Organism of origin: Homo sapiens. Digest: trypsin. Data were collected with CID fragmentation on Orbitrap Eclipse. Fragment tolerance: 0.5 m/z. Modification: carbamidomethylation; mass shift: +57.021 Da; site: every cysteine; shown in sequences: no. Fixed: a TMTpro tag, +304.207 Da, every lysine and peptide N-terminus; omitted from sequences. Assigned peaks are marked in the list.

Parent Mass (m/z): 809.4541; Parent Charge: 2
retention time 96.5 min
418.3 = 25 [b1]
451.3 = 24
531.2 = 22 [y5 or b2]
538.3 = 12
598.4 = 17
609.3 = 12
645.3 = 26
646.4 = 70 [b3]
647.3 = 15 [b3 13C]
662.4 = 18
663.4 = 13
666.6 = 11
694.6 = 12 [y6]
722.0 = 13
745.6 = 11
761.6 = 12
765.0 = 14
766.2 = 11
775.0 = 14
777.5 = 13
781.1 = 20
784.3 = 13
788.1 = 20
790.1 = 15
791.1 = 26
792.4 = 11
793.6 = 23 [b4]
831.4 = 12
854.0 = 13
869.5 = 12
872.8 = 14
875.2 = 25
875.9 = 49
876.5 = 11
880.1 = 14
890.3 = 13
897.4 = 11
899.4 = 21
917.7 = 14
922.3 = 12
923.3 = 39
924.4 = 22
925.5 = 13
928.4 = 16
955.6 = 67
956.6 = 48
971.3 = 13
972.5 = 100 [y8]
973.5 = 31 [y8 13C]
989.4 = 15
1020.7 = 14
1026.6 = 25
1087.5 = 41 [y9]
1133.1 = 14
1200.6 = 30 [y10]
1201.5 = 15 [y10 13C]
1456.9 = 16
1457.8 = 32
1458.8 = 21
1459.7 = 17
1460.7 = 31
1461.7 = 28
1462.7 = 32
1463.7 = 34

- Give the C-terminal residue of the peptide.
  Arginine, written R.

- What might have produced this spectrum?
  LIDFMYSGVLR
Posterior probability: 0.98